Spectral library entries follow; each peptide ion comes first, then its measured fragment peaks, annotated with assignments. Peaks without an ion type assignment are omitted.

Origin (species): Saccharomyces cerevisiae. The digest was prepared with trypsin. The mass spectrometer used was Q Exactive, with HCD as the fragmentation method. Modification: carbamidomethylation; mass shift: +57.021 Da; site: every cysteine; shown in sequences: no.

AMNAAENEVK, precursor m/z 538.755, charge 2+
[
	84.045,2.9 "imm(E-H2O)"
	84.081,31.5 "imm(K-NH3)"
	87.055,22.6 "imm(N)"
	102.055,6.0 "imm(E)"
	104.053,18.4 "imm(M)"
	129.102,28.7 "y1-H2O"
	130.085,15.9 "y1-NH3"
	147.112,31.9 "y1"
	175.089,100.0 "a2"
	203.085,35.1 "b2"
	246.182,13.3 "y2"
	257.126,6.1 "internal-NAA"
	315.131,1.9 "internal-AEN"
	317.125,18.6 "b3"
	355.126,2.3 "internal-ENE-H2O"
	357.211,5.5 "y3-H2O"
	373.132,5.8 "internal-ENE"
	375.226,4.6 "y3"
	386.167,1.8 "internal-NAAE"
	388.162,2.5 "b4"
	444.174,7.0 "internal-AENE"
	472.246,1.6 "y4-NH3"
	489.263,15.5 "y4"
	600.294,8.4 "y5-H2O"
	618.312,20.7 "y5"
	689.338,42.0 "y6"
	760.390,24.3 "y7"
	857.389,12.9 "y8-NH3"
	874.429,42.7 "y8"
]
P(correct): 0.99

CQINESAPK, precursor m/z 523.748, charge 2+
[
	84.045,19.1 "imm(E-H2O)"
	84.081,64.3 "imm(K-NH3)"
	86.097,61.6 "imm(L/I)"
	101.070,5.1 "imm(Q)"
	102.055,17.5 "imm(E)"
	129.102,59.7 "y1-H2O"
	130.085,16.1 "y1-NH3"
	133.042,47.7 "a1"
	147.113,37.3 "y1"
	226.154,21.4 "y2-H2O"
	244.165,100.0 "y2"
	271.085,6.2 "b2-H2O"
	272.070,14.9 "b2-NH3"
	289.095,46.9 "b2"
	315.200,7.3 "y3"
	402.175,6.4 "b3"
	402.237,20.1 "y4"
	531.279,6.9 "y5"
	645.318,33.5 "y6"
	758.408,35.7 "y7"
	869.421,7.3 "y8-NH3"
	886.446,4.3 "y8"
]
P(correct): 0.99

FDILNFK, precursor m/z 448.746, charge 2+
[
	84.081,6.9 "imm(K-NH3)"
	86.096,49.2 "imm(L/I)"
	120.081,100.0 "imm(F)"
	129.102,6.9 "y1-H2O"
	130.085,2.0 "y1-NH3"
	147.112,9.8 "y1"
	227.174,4.8 "internal-IL"
	235.106,11.0 "a2"
	245.090,1.3 "b2-H2O"
	262.118,1.4 "internal-NF"
	263.102,10.1 "b2"
	276.168,1.4 "y2-H2O"
	294.178,12.8 "y2"
	341.215,1.8 "internal-ILN"
	391.197,4.1 "y3-NH3"
	408.226,7.9 "y3"
	521.303,10.8 "y4"
	634.383,6.1 "y5"
	749.411,7.2 "y6"
]
P(correct): 0.99

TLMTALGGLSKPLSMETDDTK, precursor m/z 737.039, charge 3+
[
	171.112,3.5 "internal-LG"
	173.128,3.4 "internal-LS-CO"
	183.148,7.1 "internal-PL-CO"
	187.143,100.0 "a2"
	201.123,3.1 "internal-LS"
	211.144,3.3 "internal-PL"
	215.137,48.0 "b2"
	216.135,6.0 "internal-SK"
	228.135,4.9 "internal-LGG"
	248.158,27.1 "y2"
	299.170,4.3 "internal-ALGG"
	363.183,7.3 "y3"
	579.254,6.0 "y5"
	613.325,4.0 "b6-H2O"
	789.881,19.9 "y15 2+"
	846.445,15.7 "y16 2+"
	881.957,14.5 "y17 2+"
	932.477,19.2 "y18 2+"
	989.469,16.5 "y19-NH3 2+"
	997.997,16.3 "y19 2+"
	1136.508,52.1 "y10"
	1351.641,8.4 "y12"
]
P(correct): 0.99

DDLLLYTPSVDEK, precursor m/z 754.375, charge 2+
[
	129.102,27.2 "y1-H2O"
	130.086,23.5 "y1-NH3"
	136.075,13.9 "imm(Y)"
	147.112,39.9 "y1"
	203.067,4.8 "a2"
	231.061,22.8 "b2"
	286.138,28.2 "internal-TPS"
	316.150,17.3 "a3"
	344.144,100.0 "b3"
	391.180,8.0 "y3"
	429.235,4.7 "a4"
	457.228,26.5 "b4"
	528.229,5.9 "internal-PSVDE"
	656.325,4.4 "y6-H2O"
	674.333,72.7 "y6"
	775.380,30.9 "y7"
	938.442,50.3 "y8"
	1051.534,33.2 "y9"
	1164.611,4.7 "y10"
]
P(correct): 0.99